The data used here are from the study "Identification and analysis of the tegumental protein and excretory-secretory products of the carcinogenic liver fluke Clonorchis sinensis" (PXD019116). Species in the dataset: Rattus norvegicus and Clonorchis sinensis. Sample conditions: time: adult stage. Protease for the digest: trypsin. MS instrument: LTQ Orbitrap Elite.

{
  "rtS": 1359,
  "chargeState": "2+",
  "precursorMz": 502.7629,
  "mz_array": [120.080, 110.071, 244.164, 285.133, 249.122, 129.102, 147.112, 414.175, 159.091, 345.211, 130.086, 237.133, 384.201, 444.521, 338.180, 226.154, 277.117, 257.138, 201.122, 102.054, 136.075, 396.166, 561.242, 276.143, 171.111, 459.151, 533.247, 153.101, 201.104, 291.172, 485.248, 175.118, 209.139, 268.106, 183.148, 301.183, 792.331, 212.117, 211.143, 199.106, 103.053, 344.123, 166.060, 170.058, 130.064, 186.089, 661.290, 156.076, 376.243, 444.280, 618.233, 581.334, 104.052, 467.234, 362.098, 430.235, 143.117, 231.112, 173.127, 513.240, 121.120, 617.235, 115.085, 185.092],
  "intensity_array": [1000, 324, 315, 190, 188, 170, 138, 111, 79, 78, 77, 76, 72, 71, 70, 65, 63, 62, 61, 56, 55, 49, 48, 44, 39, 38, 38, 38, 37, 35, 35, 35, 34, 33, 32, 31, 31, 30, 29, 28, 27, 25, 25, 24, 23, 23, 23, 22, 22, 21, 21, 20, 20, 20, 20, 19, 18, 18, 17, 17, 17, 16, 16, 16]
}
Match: FEFHVTPK
Assignment confidence: 99%
PTMs: none
Monoisotopic mass: 1003.5127 Da
Explained intensity: 78%
Bonds covered: 6 of 7
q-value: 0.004
Observed mass: 1003.511 Da
Peak labels: imm F (120.080); imm H (110.071); y2 (244.164); internal FH (285.133); a2 (249.122); y1-H2O (129.102); y1 (147.112); internal EFH (414.175); y3 (345.211); y1-NH3 (130.086); internal HV (237.133); internal FHV (384.201); internal HVT (338.180); y2-H2O (226.154); b2 (277.117); internal FH-CO (257.138); internal VT (201.122); imm E (102.054); internal EFH-H2O (396.166); b4 (561.242); internal TP-CO (171.111); a4 (533.247); y5^2 (291.172); internal FHVT (485.248); internal HV-CO (209.139); internal TP (199.106); y4 (444.280); y5 (581.334); internal VT-CO (173.127); internal EFHV (513.240)